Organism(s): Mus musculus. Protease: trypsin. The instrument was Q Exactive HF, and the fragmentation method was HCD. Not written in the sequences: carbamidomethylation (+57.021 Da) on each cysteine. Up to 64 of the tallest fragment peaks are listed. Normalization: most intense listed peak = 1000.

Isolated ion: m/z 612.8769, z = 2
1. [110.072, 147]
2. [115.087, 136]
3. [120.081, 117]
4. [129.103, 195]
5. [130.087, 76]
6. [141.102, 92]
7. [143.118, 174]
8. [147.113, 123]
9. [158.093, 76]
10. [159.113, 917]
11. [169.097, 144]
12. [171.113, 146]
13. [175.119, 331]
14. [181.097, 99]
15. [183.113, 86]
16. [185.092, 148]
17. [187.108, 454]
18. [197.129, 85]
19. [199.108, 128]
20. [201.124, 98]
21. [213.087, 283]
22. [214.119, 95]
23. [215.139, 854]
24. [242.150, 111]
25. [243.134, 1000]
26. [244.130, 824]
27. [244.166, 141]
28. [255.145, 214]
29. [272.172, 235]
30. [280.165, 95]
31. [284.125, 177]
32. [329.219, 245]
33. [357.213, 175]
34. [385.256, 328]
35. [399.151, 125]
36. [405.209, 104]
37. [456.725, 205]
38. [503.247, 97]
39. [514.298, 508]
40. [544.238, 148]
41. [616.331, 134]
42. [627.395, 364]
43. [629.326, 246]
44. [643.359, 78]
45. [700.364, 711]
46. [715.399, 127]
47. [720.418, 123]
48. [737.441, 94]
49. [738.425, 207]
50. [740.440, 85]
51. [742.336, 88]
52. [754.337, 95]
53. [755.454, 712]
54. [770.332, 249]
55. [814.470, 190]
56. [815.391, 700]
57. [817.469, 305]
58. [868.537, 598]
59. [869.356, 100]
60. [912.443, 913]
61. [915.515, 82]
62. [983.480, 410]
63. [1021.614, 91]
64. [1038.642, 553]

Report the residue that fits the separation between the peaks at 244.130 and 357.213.
Between the peaks lies a gap of 113.083, matching leucine or isoleucine (L/I), for which the residue mass is 113.084.

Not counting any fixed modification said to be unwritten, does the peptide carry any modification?
Nope.

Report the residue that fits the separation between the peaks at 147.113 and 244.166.
A residue mass of 97.053, that of proline (P), matches the observed gap of 97.053.

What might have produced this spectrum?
{"SVGLIQLNRPK": 0.99}

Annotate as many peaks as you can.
{"a2": 159.113, "b3": 244.130, "y6": 755.454, "y7": 868.537, "y9": 1038.642, "b2": 187.108, "y5": 627.395, "a4": 329.219, "y6-NH3": 738.425, "y1-H2O": 129.103, "b4": 357.213, "b2-H2O": 169.097, "y2": 244.166, "y1": 147.113, "y9-NH3": 1021.614, "y1-NH3": 130.087}

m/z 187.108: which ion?
m/z 187.108 represents b2, namely the first 2 residues (SV), charge 1+.

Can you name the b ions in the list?
b2, b3 and b4.

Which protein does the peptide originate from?
Enoyl-CoA hydratase, mitochondrial (Echs1, Q8BH95), residues 46 to 56 (shared; other genes: 1).